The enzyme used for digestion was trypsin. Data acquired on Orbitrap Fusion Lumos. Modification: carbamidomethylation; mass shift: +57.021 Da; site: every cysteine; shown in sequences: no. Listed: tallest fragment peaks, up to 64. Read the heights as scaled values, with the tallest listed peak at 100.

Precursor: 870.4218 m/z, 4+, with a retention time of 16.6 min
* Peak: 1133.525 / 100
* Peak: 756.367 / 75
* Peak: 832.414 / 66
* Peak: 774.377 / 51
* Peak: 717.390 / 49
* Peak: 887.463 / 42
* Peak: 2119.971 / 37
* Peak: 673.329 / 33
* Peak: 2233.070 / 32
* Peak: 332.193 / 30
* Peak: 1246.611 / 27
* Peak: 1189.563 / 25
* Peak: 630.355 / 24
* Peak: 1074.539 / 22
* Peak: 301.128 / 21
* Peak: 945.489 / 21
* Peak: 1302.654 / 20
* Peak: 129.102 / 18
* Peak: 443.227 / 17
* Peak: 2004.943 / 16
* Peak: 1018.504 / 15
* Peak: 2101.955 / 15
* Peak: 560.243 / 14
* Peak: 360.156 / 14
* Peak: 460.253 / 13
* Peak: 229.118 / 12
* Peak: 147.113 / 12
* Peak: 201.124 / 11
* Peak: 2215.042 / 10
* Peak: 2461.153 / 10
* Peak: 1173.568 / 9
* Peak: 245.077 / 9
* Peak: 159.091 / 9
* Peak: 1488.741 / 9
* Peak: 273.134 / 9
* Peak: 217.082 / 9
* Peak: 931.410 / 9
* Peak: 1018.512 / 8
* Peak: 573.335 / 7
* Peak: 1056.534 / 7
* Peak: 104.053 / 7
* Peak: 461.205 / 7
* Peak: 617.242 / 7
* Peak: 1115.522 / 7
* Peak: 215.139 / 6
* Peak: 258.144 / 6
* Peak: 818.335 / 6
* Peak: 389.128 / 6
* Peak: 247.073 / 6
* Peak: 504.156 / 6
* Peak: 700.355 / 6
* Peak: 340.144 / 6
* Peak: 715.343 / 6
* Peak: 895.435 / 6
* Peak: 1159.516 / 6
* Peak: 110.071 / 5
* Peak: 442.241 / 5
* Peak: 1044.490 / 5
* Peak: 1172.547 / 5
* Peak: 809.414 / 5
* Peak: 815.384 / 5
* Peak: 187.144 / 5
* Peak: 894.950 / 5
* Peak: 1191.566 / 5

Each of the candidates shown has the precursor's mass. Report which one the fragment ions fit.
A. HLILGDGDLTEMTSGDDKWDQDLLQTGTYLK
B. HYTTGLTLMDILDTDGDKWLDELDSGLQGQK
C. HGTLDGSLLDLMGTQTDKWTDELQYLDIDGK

Select B (HYTTGLTLMDILDTDGDKWLDELDSGLQGQK). b and y ions matched to peaks: 2 for A, 26 for B and 1 for C.

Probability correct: 99%
Peak labels:
immonium M 104.053
immonium H 110.071
y(1)-H2O 129.102
y(1) 147.113
immonium W 159.091
int LT-CO 187.144
int DI-CO 201.124
int LT 215.139
int DT 217.082
int DI 229.118
int DE 245.077
int MD 247.073
y(2)-NH3 258.144
a(2) 273.134
b(2) 301.128
y(3) 332.193
int LMD 360.156
int DTDG 389.128
y(4)-H2O 442.241
y(4)-NH3 443.227
y(4) 460.253
int TLMD 461.205
b(5) 560.243
y(5) 573.335
y(6) 630.355
b(6) 673.329
y(7)-NH3 700.355
y(7) 717.390
b(7)-H2O 756.367
b(7) 774.377
y(8)-NH3 815.384
y(8) 832.414
b(8) 887.463
y(16)(2+) 894.950
y(9) 945.489
b(9) 1018.504
y(10)-H2O 1056.534
y(10) 1074.539
b(10)-H2O 1115.522
b(10) 1133.525
y(11)-NH3 1172.547
y(21)(2+) 1173.568
y(11) 1189.563
b(11) 1246.611
y(12) 1302.654
y(13) 1488.741
y(18) 2004.943
y(19)-H2O 2101.955
y(19) 2119.971
y(20)-H2O 2215.042
y(20) 2233.070
y(22) 2461.153